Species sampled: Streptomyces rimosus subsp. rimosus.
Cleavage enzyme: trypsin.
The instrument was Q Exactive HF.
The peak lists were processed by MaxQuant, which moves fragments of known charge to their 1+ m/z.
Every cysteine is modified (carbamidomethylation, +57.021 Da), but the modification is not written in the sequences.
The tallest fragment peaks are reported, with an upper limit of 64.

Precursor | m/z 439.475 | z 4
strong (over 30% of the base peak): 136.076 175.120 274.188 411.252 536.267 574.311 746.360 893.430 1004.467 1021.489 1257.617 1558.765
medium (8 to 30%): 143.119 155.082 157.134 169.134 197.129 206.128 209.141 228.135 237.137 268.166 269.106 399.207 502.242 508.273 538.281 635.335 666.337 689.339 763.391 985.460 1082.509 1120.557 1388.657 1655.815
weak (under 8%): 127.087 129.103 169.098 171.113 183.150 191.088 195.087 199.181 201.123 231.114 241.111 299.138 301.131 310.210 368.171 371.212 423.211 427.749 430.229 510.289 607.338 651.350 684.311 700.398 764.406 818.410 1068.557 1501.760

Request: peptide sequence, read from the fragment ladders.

In neutral form, the 4+ precursor at m/z 439.475 has a mass of 1753.871 Da.

y series, read from the C-terminus, beginning at water plus a proton (19.018):
y1 175.120: +156.102 = R
y2 274.188: +99.068 = V
y3 411.252: +137.064 = H
y4 574.311: +163.059 = Y
y5 689.339: +115.028 = D
y6 746.360: +57.021 = G
y7 893.430: +147.070 = F
y8 1021.489: +128.059 = Q
y9 1120.557: +99.068 = V
y10 1257.617: +137.060 = H
y11 1388.657: +131.040 = M
y13 1558.765: +170.108 = perhaps A + V, or G + L/I (order unknown)
y14 1655.815: +97.050 = P
Step from the last y ion to MH+: 99.06 = V

The b ladder begins at 1.007 (a proton) and is read from the N-terminus:
b2 197.129: +196.122 = perhaps P + V (order unknown)
b? 635.335: +438.206 = a stretch of undetermined residues

Reading, N- to C-terminus: VP<170.108>MHVQFGDYHVR (unresolved stretches are given as masses).

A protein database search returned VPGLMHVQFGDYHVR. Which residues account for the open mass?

- GL: calculated 170.106, observed 170.108
The peptide's calculated mass is 1753.872 Da.

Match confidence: 99%
Peak labels:
int. PG-CO 127.09
imm(Y) 136.08
int. GL-CO 143.12
int. PG 155.08
a2 169.13
int. GL 171.11
y1 175.12
b2 197.13
y3++ 206.13
int. HV-CO 209.14
int. VQ 228.14
int. HV 237.14
int. MH-CO 241.11
int. PGL 268.17
int. MH 269.11
y2 274.19
int. YH 301.13
int. PGLM 399.21
y3 411.25
y8-H2O++ 502.24
int. PGLMH 536.27
y4 574.31
a6 607.34
b6 635.34
y5 689.34
y6 746.36
y7 893.43
y8-NH3 1004.47
y8 1021.49
y9 1120.56
y10 1257.62
y11 1388.66
y13 1558.77
y14 1655.82